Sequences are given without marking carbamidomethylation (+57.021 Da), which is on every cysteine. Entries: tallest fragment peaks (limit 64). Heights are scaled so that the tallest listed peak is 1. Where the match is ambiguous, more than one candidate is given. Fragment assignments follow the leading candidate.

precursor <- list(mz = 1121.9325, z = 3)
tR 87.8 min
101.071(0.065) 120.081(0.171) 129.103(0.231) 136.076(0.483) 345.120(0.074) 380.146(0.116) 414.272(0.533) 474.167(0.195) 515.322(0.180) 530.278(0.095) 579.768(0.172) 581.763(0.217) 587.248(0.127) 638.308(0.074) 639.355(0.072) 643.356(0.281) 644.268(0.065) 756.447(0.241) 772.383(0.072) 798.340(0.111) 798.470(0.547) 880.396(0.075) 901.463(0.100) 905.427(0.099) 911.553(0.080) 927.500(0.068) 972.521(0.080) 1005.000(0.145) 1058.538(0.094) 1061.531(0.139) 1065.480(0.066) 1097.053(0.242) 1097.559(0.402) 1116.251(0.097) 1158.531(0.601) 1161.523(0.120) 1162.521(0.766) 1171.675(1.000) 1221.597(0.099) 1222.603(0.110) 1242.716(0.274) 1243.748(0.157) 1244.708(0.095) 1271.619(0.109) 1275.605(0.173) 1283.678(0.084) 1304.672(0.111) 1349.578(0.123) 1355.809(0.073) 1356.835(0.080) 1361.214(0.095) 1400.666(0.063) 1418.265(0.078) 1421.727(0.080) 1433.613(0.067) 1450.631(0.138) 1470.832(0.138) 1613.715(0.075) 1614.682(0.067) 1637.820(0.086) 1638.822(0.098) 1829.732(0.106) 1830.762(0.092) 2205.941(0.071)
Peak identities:
  414.272 y4
  515.322 y5
  798.470 y8
  911.553 y9
  1171.675 y11
  1242.716 y12
  1355.809 y13
  1470.832 y14
  1304.672 y24^2
  1361.214 y25^2
  530.278 b5
  643.356 b6
  756.447 b7
  927.500 b9
  1058.538 b10
  1221.597 b11
  1421.727 b13
  1637.820 b15
  1005.000 b18^2
  1061.531 b19^2
  1097.053 b20^2
  1283.678 b23^2
  129.103 y1-H2O
  1116.251 p-NH3^3
  101.071 Q immonium
  136.076 Y immonium
  1097.559 b20^2 iso1
  1222.603 b11 iso1
  1638.822 b15 iso1
Top hit: KMAAQIIGNMYSLTDQKDLAPYLPSVTPGLK
Probability: 0.99
Mods: none | Elemental formula: C151H247N37O45S2 | Matched intensity: 56% | Organism: Homo sapiens | Measured neutral mass: 3362.776 Da | Order not shown by the fragments: K1-Q5, G8-N9, S12-L13, T14-D15, Q16-K17, P21-Y22, P24-V26, P28-K31

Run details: The sample is from Homo sapiens. Conditions of this sample: extract: whole proteome; method: triplex SILAC (light/medium/heavy), basic reversed-phase fractionation, Q Exactive; silac mix: light DMSO, medium lenalidomide 1 uM, heavy lenalidomide 10 uM; fraction: 07. Enzymatic digestion was performed using trypsin. Fragmentation was done with HCD.